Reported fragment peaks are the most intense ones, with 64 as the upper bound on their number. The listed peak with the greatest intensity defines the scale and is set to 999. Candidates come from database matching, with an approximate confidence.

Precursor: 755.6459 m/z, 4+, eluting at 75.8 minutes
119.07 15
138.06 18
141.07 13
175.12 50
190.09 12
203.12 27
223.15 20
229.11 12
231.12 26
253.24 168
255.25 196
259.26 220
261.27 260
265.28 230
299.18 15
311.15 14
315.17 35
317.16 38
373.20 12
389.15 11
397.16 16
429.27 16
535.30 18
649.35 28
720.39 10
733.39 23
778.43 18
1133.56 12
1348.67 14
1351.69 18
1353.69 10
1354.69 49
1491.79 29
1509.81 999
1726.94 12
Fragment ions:
649.35,b4
720.39,b5
1133.56,b10-H2O
1726.94,y11
What it could be:
- [TMTpro]-AGDTAGESTGAAEGAAK[TMTpro]EEGEAK[TMTpro] (prob. 60%)

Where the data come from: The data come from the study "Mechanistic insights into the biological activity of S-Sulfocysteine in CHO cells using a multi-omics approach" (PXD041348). The sample was sourced from Cricetulus griseus. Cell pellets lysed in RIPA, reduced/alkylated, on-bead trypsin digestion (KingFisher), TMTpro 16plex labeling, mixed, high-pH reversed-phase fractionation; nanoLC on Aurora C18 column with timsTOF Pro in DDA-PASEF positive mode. Experimental condition: run type: fraction series; strain: CHO-K1 GS; material: cells; extract: tryptic peptides, high pH reversed-phase fraction; fraction: fraction 1. The peptides come from proteins digested with trypsin. Spectrometer: timsTOF Pro.